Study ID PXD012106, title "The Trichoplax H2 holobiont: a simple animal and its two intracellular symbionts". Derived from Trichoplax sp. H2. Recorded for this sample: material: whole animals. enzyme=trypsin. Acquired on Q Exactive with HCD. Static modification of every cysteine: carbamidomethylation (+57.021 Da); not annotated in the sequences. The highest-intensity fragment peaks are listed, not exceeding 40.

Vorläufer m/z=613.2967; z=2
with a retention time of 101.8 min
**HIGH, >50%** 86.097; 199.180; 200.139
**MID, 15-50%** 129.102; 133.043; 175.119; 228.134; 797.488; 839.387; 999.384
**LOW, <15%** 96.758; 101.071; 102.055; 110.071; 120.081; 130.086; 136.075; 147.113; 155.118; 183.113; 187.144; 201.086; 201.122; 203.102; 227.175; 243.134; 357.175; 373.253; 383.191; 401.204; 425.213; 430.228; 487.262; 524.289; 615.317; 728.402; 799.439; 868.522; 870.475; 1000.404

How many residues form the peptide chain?
Length: 10 residues.

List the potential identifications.
IICGEEVSYR
Conf.: 0.99

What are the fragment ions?
imm. L/I 86.097, imm. E 102.055, imm. C(cam) 133.043, imm. Y 136.075, y1 175.119, a2 199.180, b2 227.175, y3 425.213, y7 839.387
Probably mixed in: NIEAAIQPNTR [z=2] - b2 228.134, b3 357.175, y4 487.262, y5 615.317, y6 728.402, y7 799.439, y8 870.475